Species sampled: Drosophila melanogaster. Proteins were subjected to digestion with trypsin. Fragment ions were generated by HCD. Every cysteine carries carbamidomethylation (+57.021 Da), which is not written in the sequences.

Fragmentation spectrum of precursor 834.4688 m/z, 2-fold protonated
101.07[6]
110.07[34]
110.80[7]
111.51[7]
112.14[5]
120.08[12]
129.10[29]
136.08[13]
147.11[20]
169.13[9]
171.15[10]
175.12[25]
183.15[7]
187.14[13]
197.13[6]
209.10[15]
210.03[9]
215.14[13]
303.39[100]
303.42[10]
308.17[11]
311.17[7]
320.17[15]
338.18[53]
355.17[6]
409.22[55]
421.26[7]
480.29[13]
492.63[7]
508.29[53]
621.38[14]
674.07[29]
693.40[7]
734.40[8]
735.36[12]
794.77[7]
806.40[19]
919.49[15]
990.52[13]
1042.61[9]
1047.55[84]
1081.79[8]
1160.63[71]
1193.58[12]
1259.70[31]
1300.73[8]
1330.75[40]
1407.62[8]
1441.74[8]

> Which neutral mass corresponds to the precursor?
A neutral mass of 1666.923 Da follows from (m/z − 1.00728) × 2.

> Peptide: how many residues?
The peptide is 17 residues long.

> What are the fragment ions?
175.12 is y1 +R, 735.36 is y7, 806.40 is y8 +A, 919.49 is y9 +L, 990.52 is y10 +A, 1047.55 is y11 +G, 1160.63 is y12 +I, 1259.70 is y13 +V, 1330.75 is y14 +A, 734.40 is y15^2+ +H, 338.18 is b3 +SLH, 409.22 is b4 +A, 508.29 is b5 +V, 621.38 is b6 +I, 320.17 is b3-H2O, 480.29 is a5, 209.10 is int HA, 308.17 is int HAV, 421.26 is int LHAV, 110.07 is immonium H

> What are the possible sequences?
SLHAVIGALASSSGIER (0.90)

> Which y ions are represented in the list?
y1, y7, y8, y9, y10, y11, y12, y13, y14 and y15.

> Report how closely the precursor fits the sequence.
The theoretical m/z is 834.4574, which gives an error of +13.7 ppm.

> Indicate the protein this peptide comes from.
Large ribosomal subunit protein mL44 (mRpL44, Q7K141), residues 200 to 216.